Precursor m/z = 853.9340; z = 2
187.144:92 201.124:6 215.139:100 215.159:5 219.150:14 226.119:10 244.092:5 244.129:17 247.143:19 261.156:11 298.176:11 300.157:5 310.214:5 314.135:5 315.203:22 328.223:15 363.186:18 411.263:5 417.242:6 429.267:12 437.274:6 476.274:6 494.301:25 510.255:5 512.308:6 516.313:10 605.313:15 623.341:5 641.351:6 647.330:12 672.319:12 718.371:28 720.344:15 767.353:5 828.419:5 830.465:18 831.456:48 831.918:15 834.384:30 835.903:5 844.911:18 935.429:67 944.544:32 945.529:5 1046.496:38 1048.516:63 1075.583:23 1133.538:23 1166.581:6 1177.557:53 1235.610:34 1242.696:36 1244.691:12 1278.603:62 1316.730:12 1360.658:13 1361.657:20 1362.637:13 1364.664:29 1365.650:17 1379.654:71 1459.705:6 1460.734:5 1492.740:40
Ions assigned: [(363.186, "y3 +SEK"), (476.274, "y4 +L"), (605.313, "y5 +E"), (720.344, "y6 +D"), (834.384, "y7 +N"), (935.429, "y8 +T"), (1048.516, "y9 +L"), (1177.557, "y10 +Q(deam)"), (1278.603, "y11 +T"), (1379.654, "y12 +T"), (1492.740, "y13 +L"), (215.139, "b2 +TI"), (328.223, "b3 +L"), (429.267, "b4 +T"), (1361.657, "y12-H2O"), (1362.637, "y12-NH3"), (310.214, "b3-H2O"), (411.263, "b4-H2O"), (512.308, "b5-H2O"), (641.351, "b6-H2O"), (187.144, "a2"), (201.124, "int(LS)")]
Putative peptide: TILTTQ(deam)LTNDELSEK [0.99]
Mods: deamidation on Q6 | Chemical formula: C72H123N17O30 | Monoisotopic mass: 1705.8622 Da | Precursor error: -5.1 ppm | Intensity explained: 53% | Backbone bonds with an ion: 11 of 14 | Protein: Metaxin-2 (MTX2, O75431) | Species: Homo sapiens

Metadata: The sample under study is from Homo sapiens. The sample: run type: fraction series; material: cell lysate tryptic digest; method: 2D SCX-RP UHPLC-MS/MS, long gradients; fraction: SCX 10 mM salt step. Method used for fragmentation: HCD.